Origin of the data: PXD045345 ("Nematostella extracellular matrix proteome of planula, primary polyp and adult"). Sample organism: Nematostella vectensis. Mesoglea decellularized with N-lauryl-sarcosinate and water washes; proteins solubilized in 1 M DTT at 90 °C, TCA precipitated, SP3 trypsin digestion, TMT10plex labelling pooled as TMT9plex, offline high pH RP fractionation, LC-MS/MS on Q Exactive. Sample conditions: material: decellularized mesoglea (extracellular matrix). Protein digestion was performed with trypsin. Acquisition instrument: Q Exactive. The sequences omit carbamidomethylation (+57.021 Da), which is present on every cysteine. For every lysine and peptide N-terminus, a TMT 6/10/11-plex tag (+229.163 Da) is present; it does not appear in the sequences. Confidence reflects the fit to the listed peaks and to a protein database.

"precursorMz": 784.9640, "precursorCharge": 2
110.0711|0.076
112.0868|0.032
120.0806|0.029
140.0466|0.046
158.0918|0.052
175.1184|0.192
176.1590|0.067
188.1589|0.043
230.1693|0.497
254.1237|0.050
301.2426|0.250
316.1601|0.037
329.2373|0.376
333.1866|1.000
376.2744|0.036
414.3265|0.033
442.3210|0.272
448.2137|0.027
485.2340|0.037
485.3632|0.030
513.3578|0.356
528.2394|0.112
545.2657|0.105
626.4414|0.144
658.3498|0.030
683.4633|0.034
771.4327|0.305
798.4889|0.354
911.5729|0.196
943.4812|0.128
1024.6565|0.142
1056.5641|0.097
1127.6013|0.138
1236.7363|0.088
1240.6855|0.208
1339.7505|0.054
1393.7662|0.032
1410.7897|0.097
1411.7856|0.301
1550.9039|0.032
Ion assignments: 175.12 y1+, 333.19 y3+, 448.21 y4+, 545.27 y5+, 658.35 y6+, 771.43 y7+, 943.48 y9+, 1056.56 y10+, 1127.60 y11+, 1240.69 y12+, 329.24 b1+, 442.32 b2+, 513.36 b3+, 626.44 b4+, 683.46 b5+, 798.49 b6+, 911.57 b7+, 1024.66 b8+, 1236.74 b10+, 158.09 y1-NH3+, 316.16 y3-NH3+, 528.24 y5-NH3+, 301.24 a1+, 414.33 a2+, 485.36 a3+, 112.09 Imm-R-NH3, 230.17 intact tag
Interpretation: VLAIGDLLPN(+0.98)GTR
How sure: very high
Not ruled out: n/a
Formula: C67[13C]4H122N17[15N]O21; Mass error: -0.1 ppm; Matched intensity: 85%; Cleavages seen: 11 of 12; Source protein: Pyruvate carboxylase (NEMVEDRAFT_v1g159334, A7RIZ0); Location: 1021-1033; Protein's organism: Nematostella vectensis; Observed mass: 1567.913 Da